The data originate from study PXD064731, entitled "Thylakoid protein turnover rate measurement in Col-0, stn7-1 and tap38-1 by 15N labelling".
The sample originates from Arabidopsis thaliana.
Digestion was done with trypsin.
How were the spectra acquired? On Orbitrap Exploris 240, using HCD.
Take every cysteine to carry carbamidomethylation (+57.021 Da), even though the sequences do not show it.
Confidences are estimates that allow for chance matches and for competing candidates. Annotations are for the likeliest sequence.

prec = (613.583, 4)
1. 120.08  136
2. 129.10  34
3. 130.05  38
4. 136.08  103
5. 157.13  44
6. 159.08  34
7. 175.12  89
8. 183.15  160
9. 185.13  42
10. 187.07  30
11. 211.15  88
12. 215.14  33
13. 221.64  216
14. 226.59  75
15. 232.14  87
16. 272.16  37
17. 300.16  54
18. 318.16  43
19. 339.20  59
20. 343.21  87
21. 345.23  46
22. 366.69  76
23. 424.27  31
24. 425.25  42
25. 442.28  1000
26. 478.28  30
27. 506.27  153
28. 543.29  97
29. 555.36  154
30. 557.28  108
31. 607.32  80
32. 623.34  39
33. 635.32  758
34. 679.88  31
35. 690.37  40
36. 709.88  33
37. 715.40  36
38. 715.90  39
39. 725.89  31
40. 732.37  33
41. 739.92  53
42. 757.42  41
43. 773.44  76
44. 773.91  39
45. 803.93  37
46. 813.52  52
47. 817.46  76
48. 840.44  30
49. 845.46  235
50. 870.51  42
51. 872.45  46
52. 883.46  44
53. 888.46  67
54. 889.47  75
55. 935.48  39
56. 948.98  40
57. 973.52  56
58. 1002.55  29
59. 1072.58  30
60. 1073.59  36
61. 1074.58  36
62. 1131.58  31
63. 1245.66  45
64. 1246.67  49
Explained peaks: none
Ranked matches: unidentified